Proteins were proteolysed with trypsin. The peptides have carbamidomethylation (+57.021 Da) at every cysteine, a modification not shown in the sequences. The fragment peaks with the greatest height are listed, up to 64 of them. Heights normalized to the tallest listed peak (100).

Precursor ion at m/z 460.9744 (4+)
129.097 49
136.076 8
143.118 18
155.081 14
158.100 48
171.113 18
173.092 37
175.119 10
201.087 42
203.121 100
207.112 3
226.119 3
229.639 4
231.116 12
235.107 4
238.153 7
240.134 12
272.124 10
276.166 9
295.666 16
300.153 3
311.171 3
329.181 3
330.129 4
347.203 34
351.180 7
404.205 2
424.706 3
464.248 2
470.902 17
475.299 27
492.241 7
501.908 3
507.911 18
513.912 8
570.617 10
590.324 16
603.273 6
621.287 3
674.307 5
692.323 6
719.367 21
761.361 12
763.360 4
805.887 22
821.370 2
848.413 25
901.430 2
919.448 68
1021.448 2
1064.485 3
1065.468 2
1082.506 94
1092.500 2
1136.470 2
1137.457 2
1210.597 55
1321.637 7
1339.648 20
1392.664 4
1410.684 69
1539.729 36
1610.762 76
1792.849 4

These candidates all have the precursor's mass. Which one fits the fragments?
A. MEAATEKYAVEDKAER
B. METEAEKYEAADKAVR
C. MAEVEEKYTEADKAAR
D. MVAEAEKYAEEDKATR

Select D (MVAEAEKYAEEDKATR).

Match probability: 99%
Fragment annotation: imm Y = 136.076; int VA-CO = 143.118; int AT-H2O = 155.081; int VA = 171.113; int AT = 173.092; y1 = 175.119; int AE = 201.087; a2 = 203.121; int YA-CO = 207.112; y4-NH3^2 = 229.639; b2 = 231.116; int YA = 235.107; y4^2 = 238.153; int AEA = 272.124; y2 = 276.166; y5^2 = 295.666; int VAE = 300.153; int AEK-H2O = 311.171; int AEK = 329.181; int EAE = 330.129; y3 = 347.203; y6-H2O^2 = 351.180; y10^3 = 404.205; y7^2 = 424.706; y12^3 = 470.902; y4 = 475.299; int AEKY = 492.241; y13^3 = 513.912; y15^3 = 570.617; y5 = 590.324; y6 = 719.367; y13-H2O^2 = 761.361; y14^2 = 805.887; y7 = 848.413; y8-H2O = 901.430; y8 = 919.448; y9 = 1082.506; y10 = 1210.597; y11-H2O = 1321.637; y11 = 1339.648; y12-H2O = 1392.664; y12 = 1410.684; y13 = 1539.729; y14 = 1610.762